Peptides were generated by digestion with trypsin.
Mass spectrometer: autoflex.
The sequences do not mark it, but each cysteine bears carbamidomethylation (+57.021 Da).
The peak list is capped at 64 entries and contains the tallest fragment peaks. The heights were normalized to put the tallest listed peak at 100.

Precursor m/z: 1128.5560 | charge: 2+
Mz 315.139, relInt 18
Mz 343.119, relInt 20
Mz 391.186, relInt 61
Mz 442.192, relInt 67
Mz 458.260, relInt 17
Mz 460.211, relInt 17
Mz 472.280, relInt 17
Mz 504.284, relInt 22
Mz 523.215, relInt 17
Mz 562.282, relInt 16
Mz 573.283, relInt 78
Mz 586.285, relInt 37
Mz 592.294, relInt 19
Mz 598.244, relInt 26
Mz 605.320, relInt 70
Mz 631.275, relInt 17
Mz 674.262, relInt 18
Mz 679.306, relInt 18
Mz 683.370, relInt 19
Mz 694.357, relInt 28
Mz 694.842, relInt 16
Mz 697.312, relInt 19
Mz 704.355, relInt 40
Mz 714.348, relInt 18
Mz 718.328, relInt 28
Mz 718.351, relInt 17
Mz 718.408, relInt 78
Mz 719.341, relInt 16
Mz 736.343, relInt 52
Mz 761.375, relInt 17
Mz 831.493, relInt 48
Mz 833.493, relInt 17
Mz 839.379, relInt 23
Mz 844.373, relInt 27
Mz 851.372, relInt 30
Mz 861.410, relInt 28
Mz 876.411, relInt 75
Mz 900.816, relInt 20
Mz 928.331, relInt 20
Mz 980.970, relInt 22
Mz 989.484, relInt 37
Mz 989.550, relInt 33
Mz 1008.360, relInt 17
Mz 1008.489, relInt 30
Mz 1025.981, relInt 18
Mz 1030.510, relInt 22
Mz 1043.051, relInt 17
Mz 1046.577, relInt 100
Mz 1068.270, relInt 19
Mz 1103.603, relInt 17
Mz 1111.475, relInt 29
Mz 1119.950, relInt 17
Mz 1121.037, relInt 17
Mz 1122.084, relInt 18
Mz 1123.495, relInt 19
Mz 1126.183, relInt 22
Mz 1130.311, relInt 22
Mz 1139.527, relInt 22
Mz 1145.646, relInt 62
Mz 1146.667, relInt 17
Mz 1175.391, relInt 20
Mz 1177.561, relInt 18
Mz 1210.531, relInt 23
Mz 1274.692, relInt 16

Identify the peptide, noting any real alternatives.
SGDTVLYDMEVGSALLTLESR - secure, 99%

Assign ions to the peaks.
ion	m/z
y10	1046.577
y6	718.408
b6	573.283
y5	605.320
b5-H2O	442.192
y11	1145.646
y3	391.186
b7	736.343
y7	831.493
y9	989.550
b8	851.372
b10	1111.475
y13-H2O^2	694.357
b11	1210.531
y4	504.284
b4-H2O	343.119
b7-H2O	718.351
internal LYDM	523.215
b5	460.211
y13-NH3^2	694.842
y12	1274.692

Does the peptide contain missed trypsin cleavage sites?
Zero missed sites.